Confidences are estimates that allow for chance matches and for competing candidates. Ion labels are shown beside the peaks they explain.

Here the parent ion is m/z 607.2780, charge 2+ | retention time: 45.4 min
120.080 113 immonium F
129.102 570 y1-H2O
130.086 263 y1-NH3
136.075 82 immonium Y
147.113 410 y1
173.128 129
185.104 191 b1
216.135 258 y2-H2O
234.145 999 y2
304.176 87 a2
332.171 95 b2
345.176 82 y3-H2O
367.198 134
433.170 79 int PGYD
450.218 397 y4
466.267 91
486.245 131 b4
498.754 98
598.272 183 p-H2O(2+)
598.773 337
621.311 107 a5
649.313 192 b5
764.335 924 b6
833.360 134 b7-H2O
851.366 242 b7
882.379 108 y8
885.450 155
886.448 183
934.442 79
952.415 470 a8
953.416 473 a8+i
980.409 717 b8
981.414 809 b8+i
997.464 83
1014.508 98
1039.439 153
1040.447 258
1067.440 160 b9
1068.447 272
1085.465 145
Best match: [Formyl]-RFPGYDSESK - 85%
Elemental formula: C53H76N14O19; Precursor mass error: +0.3 ppm; Intensity explained: 79%; Bonds covered: 8 of 9; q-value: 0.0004; From protein: Large ribosomal subunit protein uL18 (Rpl5, P47962); Location: 179-188; Organism: Mus musculus; Precursor neutral mass: 1212.541 Da; Order not fixed by the main ion series: P3-G4

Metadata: Source organism: Mus musculus. The protease used was trypsin. Recorded on Orbitrap Fusion.